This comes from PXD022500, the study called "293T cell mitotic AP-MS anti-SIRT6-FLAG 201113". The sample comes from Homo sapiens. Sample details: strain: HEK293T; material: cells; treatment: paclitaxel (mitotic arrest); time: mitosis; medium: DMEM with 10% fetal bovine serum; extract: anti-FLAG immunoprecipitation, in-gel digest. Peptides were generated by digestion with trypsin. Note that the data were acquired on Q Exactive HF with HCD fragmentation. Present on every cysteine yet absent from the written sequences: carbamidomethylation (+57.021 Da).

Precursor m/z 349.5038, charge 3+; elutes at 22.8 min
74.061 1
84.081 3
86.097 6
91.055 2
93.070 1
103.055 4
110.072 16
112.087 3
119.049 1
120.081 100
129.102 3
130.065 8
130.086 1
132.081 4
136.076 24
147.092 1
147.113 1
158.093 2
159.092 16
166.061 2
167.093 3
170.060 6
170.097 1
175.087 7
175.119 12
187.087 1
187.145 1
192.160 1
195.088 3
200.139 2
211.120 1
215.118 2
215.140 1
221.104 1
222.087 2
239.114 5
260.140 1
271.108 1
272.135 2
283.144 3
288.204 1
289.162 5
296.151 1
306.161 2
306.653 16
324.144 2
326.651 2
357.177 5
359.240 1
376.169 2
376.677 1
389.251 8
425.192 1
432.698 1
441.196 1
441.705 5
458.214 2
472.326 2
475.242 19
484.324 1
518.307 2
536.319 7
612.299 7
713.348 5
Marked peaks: 175.119 is y1 | 289.162 is y2 | 475.242 is y3 | 612.299 is y4 | 306.653 is y4^2 | 713.348 is y5 | 357.177 is y5^2 | 158.093 is y1-NH3 | 272.135 is y2-NH3 | 458.214 is y3-NH3 | 441.705 is y6-NH3^2 | 306.161 is a2 | 211.120 is int(TH-CO) | 221.104 is int(TH-H2O) | 239.114 is int(TH) | 296.151 is int(HW-CO) | 324.144 is int(HW) | 425.192 is int(WTH) | 74.061 is Imm-T | 110.072 is Imm-H | 112.087 is Imm-R-NH3 | 120.081 is Imm-F | 159.092 is Imm-W
Likeliest peptide: FWTHWNR, 99%
Error: +1.3 ppm | Matched intensity: 65% | From protein: Splicing factor 3A subunit 2 (SF3A2, Q15428) | Residues: 195-201 | Taxon: Homo sapiens | Precursor neutral mass: 1045.490 Da